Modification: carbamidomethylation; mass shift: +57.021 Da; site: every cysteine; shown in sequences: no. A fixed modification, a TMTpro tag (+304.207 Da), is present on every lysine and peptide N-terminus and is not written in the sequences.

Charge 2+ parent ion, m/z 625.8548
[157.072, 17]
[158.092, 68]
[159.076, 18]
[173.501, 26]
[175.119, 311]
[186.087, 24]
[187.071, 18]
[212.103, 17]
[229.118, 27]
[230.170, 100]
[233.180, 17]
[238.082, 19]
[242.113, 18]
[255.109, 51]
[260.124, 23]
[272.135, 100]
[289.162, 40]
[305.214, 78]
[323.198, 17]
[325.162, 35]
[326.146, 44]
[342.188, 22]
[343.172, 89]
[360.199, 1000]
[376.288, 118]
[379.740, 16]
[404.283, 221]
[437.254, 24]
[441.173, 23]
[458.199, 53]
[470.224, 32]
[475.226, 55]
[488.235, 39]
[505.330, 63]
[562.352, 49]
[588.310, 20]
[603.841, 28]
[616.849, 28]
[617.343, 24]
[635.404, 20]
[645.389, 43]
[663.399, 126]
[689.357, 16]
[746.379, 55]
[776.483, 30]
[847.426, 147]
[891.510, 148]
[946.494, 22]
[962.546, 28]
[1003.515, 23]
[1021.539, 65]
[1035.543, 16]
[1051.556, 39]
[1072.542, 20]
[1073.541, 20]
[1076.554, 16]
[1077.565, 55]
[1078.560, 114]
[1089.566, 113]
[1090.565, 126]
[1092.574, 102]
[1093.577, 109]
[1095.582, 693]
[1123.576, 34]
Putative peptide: VTGTLDANR (99%)
Mods: only the fixed ones
Calculated monoisotopic mass: 1249.6951 Da
Error: -0.0 ppm
Matched intensity: 60%
Identified fragments: 360.199 is y3, 175.119 is y1, 404.283 is b1, 891.510 is b6, 847.426 is y8, 663.399 is b4, 376.288 is a1, 272.135 is y2-NH3, 343.172 is y3-NH3, 305.214 is tag ion, 158.092 is y1-NH3, 505.330 is b2, 746.379 is y7, 475.226 is y4, 458.199 is y4-NH3, 562.352 is b3, 645.389 is b4-H2O, 289.162 is y2, 776.483 is b5, 962.546 is b7, 616.849 is precursor-H2O^2+, 229.118 is internal-LD, 186.087 is internal-AN, 617.343 is precursor-NH3^2+, 260.124 is internal-TGT, 342.188 is y3-H2O, 588.310 is y5, 635.404 is a4, 159.076 is internal-TG, 242.113 is internal-TGT-H2O, 187.071 is internal-DA, 689.357 is y6

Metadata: Biological source: Rattus norvegicus. The peptides result from digestion with trypsin. Fragment spectra were generated by HCD and measured on Orbitrap Fusion.